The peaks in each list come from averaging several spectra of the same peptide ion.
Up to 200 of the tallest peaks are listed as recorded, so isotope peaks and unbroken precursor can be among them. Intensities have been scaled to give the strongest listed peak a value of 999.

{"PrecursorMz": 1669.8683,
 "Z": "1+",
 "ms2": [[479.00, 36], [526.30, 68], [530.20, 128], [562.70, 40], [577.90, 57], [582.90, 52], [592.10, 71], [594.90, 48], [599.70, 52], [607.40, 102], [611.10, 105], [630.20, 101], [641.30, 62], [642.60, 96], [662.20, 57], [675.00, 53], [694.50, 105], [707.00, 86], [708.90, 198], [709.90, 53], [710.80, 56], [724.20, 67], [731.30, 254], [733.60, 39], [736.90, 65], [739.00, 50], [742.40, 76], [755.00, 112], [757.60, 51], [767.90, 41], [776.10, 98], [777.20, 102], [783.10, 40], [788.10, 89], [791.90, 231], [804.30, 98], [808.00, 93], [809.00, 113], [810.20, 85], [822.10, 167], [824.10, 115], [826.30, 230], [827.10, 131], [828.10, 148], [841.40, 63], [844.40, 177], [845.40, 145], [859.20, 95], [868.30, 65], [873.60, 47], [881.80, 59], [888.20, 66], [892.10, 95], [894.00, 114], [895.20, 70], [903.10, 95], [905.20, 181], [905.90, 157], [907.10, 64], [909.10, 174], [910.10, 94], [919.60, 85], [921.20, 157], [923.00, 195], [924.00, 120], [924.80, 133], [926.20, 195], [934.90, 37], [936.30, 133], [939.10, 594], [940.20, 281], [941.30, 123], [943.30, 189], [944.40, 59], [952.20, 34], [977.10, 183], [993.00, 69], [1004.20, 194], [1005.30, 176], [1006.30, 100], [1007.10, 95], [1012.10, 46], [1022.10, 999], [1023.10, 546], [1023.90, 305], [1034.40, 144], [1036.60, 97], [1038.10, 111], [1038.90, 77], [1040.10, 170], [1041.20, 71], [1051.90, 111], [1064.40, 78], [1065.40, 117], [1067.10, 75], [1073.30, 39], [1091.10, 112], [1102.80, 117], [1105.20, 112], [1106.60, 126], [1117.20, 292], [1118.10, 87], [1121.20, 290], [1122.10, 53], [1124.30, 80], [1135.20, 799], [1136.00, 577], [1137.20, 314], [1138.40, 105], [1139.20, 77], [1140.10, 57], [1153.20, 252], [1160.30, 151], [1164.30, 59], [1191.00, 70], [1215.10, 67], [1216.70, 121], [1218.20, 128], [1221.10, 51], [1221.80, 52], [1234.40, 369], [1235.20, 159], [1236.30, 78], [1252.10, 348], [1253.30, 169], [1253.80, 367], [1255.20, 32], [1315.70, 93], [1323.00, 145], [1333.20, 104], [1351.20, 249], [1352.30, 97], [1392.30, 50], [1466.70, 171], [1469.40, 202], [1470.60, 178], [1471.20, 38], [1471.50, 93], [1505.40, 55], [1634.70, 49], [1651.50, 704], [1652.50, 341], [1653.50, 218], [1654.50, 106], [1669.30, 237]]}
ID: AEFYSEVLTIVVDGK
Estimated confidence: 0.99
Other candidates: none in contention
PTMs: none; Molecular formula: C77H120N16O25; Calculated monoisotopic mass: 1668.8611 Da; Intensity explained: 32%; Cleavages seen: 5 of 14; Protein: Large ribosomal subunit protein bL25 (rplY, P68919); Residues: 54-68; Species: Escherichia coli; Order taken from the database: A1-E2, F3-E6, V7-L8, V11-K15
Fragment annotation:
| m/z | ion |
|---|---|
| 630.20 | y6 |
| 808.00 | b7-H2O |
| 826.30 | y8-H2O or b7 |
| 921.20 | b8-H2O |
| 939.10 | b8 |
| 940.20 | b8 13C |
| 943.30 | y9 |
| 944.40 | y9 13C |
| 1022.10 | b9-H2O |
| 1023.10 | b9-H2O 13C |
| 1040.10 | b9 |
| 1041.20 | b9 13C |
| 1135.20 | b10-H2O |
| 1136.00 | b10-H2O 13C |
| 1153.20 | b10 |
| 1234.40 | b11-H2O |
| 1469.40 | y13 |
| 1470.60 | y13 13C |
| 1651.50 | precursor-H2O |

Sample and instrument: The sample analysed here came from Escherichia coli. Fragmentation method: CID. Fragment m/z values are accurate only to about 0.5.